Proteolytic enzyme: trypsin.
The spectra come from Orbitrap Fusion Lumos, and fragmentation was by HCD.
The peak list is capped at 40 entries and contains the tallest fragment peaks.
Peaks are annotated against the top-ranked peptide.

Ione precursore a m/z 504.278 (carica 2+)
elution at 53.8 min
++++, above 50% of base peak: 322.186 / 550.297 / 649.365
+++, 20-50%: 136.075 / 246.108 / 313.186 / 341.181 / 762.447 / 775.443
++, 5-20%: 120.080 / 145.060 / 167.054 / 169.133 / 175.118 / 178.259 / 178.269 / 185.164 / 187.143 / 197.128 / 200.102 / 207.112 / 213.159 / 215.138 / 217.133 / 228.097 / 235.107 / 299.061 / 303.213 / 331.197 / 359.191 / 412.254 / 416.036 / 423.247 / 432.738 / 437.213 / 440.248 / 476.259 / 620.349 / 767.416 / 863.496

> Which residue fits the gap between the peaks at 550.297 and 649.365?
Gap: 99.068 | Match: valine (V) | Residue mass: 99.068

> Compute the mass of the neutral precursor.
The calculation (m/z − 1.00728) × 2 returns 1006.541 Da.

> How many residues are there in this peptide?
9 residues in total.

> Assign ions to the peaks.
175.118: y1 +R, 322.186: y2 +F, 437.213: y3 +D, 550.297: y4 +I, 649.365: y5 +V, 762.447: y6 +L, 863.496: y7 +T, 145.060: b2 +SG, 246.108: b3 +T, 359.191: b4 +L, 423.247: y7-H2O++, 228.097: b3-H2O, 341.181: b4-H2O, 440.248: b5-H2O, 331.197: a4, 185.164: LV-CO internal, 187.143: TL-CO internal, 197.128: TL-H2O internal, 213.159: LV internal, 215.138: TL internal, 120.080: imm(F)

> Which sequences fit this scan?
SGTLVIDFR
Conf.: confident

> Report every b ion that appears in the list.
b2, b3 and b4.

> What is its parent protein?
Neurofascin (NFASC, A0A096N2T9, Papio anubis), residues 198 to 206.